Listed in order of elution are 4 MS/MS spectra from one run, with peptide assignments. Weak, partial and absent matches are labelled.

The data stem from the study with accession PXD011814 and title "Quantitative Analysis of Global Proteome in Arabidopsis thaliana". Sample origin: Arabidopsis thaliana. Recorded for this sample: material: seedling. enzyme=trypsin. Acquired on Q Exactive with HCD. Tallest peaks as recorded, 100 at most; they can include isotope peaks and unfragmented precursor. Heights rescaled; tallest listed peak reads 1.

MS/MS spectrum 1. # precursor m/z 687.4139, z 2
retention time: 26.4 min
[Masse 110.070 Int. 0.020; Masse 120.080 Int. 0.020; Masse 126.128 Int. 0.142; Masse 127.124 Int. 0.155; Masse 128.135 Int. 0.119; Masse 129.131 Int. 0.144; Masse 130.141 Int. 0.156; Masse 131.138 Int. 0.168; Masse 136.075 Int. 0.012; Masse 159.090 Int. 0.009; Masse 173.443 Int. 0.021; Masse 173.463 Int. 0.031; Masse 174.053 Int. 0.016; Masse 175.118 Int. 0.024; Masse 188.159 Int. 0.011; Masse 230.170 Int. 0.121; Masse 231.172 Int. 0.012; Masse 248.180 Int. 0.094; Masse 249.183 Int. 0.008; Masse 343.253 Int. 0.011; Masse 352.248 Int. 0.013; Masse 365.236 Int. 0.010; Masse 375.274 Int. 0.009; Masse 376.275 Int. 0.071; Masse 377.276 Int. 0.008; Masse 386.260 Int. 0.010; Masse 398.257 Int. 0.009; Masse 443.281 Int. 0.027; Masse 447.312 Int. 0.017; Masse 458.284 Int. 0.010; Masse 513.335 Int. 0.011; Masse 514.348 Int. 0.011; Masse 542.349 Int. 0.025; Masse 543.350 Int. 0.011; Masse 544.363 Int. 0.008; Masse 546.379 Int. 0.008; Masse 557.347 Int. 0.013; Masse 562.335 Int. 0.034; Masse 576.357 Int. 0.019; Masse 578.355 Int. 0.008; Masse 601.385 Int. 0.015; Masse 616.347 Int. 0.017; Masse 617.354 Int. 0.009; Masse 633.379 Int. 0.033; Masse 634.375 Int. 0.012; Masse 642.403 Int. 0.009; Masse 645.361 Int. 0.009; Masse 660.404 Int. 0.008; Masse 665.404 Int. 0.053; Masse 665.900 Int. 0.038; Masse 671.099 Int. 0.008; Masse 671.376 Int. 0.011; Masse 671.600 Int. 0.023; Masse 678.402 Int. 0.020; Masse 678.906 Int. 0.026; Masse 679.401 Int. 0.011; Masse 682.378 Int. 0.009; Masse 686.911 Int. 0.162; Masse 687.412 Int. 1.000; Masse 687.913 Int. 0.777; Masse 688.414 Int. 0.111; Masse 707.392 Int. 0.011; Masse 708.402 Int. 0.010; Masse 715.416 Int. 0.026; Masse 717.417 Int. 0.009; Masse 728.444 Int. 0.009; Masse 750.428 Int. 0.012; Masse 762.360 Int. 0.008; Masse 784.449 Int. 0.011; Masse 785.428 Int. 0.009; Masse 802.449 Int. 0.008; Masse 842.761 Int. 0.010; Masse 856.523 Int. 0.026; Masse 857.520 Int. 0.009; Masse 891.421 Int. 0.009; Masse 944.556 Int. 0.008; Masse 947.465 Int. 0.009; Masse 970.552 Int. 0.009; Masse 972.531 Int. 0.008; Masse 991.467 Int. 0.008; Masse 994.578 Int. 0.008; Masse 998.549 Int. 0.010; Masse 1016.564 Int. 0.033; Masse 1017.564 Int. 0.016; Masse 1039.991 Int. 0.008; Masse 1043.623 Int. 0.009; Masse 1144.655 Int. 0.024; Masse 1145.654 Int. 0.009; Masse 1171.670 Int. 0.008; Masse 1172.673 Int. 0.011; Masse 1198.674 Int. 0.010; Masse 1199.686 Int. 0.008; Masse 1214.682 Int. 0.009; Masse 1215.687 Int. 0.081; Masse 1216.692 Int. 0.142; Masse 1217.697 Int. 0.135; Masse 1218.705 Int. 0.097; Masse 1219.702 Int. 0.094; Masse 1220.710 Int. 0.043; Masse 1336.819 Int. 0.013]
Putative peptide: no reliable match
Precursor neutral mass: 1372.813 Da

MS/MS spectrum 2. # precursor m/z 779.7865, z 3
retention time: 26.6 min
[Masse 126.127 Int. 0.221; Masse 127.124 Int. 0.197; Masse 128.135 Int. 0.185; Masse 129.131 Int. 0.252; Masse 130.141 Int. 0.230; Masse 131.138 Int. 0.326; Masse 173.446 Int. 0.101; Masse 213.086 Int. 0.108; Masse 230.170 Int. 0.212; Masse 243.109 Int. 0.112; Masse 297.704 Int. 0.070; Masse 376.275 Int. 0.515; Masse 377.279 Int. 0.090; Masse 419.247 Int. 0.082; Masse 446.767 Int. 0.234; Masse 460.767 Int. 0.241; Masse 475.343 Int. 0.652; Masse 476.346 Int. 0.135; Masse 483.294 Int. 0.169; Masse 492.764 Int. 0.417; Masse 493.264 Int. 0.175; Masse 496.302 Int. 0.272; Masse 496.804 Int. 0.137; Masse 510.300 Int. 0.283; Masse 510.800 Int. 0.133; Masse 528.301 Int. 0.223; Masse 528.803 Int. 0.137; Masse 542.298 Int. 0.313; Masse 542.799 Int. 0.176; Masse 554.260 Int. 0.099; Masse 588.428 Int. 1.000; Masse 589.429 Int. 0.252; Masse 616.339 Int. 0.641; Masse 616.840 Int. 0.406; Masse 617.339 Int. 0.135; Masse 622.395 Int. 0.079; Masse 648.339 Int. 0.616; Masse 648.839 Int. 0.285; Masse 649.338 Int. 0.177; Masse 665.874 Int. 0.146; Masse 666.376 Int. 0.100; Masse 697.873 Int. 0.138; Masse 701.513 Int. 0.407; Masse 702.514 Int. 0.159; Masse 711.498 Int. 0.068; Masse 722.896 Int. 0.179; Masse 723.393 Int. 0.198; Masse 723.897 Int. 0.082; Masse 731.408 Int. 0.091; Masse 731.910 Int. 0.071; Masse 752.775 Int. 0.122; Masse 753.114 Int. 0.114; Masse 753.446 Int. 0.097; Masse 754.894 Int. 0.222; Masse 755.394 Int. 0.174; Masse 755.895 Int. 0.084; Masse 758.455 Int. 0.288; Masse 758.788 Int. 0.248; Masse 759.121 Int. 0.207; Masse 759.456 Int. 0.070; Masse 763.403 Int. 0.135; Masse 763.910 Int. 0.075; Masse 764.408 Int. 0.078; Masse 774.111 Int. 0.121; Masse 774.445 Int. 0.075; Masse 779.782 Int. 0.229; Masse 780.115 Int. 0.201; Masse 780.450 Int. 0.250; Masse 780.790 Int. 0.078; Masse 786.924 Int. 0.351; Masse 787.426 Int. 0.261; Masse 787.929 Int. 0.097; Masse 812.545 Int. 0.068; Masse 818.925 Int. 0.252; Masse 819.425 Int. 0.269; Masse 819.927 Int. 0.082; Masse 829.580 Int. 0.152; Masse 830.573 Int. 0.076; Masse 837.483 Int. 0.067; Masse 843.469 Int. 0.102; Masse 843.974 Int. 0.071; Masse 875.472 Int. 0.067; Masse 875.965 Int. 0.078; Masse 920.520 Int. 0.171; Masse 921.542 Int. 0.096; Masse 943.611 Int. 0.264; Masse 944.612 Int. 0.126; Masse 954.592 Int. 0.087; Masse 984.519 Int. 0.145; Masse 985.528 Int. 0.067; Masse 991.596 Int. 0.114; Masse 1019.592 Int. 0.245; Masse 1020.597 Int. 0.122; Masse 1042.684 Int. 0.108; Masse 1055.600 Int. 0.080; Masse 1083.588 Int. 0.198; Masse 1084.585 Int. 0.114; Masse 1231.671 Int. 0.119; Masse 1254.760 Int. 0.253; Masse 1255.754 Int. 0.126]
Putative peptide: unknown
Precursor neutral mass: 2336.338 Da

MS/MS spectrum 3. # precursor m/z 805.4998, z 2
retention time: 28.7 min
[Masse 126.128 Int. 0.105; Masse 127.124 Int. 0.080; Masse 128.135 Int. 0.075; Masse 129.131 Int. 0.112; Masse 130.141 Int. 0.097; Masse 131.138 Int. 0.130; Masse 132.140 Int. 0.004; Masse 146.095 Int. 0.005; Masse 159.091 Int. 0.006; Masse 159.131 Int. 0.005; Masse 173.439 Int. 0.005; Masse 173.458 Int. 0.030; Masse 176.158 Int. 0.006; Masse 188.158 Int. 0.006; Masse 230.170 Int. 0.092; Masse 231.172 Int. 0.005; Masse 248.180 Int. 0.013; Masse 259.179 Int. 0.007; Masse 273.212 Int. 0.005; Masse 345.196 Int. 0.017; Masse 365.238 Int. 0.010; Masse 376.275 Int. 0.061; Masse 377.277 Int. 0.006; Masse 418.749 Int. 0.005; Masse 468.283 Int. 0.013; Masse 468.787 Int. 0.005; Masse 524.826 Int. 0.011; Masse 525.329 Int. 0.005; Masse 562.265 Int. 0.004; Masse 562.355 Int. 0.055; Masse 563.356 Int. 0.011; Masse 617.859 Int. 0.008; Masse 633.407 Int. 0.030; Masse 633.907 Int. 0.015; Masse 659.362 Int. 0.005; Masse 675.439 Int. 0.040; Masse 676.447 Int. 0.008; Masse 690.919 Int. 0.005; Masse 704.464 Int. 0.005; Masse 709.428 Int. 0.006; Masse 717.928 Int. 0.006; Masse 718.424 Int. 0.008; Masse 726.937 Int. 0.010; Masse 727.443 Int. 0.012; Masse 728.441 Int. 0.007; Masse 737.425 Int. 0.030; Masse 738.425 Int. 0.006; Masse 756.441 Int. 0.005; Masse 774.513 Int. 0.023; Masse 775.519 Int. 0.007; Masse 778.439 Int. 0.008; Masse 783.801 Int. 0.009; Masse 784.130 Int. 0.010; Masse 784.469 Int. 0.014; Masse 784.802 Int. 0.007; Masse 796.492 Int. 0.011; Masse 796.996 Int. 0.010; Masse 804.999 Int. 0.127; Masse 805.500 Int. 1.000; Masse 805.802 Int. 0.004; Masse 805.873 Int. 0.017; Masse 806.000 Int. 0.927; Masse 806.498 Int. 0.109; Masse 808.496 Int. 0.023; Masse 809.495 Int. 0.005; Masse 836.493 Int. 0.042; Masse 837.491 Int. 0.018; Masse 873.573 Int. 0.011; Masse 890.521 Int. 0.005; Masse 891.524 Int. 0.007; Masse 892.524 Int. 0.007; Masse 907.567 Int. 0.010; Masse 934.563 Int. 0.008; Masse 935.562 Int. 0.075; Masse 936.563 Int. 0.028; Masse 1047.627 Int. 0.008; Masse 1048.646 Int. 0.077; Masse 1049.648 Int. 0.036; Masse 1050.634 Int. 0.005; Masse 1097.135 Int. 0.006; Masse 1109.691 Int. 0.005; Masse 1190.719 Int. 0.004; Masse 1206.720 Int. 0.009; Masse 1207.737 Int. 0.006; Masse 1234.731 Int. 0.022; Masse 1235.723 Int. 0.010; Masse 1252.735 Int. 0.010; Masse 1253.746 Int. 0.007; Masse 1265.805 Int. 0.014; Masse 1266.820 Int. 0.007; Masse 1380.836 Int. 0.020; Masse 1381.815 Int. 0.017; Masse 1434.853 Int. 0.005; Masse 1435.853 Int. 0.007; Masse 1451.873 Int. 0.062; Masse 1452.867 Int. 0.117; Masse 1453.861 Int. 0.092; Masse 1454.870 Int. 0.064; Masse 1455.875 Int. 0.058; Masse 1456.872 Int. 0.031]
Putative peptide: unassigned
Precursor neutral mass: 1608.985 Da

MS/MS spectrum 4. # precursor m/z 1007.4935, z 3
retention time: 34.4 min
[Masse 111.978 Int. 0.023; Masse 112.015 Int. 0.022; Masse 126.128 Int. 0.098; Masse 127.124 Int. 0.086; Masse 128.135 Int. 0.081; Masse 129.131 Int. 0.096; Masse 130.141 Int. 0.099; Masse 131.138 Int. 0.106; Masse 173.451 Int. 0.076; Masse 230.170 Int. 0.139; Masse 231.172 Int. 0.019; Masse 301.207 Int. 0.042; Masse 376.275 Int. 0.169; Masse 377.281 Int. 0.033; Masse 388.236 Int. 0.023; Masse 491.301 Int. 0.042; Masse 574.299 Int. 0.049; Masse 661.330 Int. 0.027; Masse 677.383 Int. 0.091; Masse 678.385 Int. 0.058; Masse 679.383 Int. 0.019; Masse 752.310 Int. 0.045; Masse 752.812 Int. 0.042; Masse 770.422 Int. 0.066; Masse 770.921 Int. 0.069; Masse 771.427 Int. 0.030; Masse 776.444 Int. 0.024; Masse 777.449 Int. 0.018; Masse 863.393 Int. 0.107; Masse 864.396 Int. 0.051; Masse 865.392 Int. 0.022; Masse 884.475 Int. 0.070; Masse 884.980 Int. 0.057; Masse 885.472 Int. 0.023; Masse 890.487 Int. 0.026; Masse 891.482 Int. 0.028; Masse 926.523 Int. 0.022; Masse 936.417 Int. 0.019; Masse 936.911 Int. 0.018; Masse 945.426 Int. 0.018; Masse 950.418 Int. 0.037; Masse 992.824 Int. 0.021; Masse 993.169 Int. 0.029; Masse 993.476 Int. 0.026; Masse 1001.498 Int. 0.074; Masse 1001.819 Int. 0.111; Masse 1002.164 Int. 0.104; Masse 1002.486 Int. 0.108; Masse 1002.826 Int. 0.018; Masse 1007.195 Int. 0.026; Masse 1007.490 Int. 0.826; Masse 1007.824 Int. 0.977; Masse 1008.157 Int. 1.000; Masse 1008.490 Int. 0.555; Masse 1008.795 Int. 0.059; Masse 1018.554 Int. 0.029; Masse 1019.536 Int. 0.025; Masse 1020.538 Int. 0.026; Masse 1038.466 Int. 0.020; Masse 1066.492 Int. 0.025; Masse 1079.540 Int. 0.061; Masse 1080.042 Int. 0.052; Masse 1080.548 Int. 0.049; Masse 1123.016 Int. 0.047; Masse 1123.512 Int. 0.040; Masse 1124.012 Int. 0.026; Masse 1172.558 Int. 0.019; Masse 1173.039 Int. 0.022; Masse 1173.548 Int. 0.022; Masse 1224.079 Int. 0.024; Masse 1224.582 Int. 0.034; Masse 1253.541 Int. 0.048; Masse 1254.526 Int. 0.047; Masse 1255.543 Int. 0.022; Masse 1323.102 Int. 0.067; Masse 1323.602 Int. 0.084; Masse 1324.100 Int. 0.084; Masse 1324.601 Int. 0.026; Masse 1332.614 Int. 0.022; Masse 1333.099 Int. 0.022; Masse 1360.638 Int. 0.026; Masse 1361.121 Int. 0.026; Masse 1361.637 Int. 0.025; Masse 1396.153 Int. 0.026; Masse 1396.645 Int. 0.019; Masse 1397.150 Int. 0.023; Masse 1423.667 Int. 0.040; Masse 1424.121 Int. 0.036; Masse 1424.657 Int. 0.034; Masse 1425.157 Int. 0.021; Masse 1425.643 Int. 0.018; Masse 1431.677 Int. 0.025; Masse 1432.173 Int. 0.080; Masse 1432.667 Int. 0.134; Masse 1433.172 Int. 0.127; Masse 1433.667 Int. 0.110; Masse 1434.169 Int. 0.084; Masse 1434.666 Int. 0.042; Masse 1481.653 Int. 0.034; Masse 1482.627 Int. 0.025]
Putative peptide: none found
Precursor neutral mass: 3019.459 Da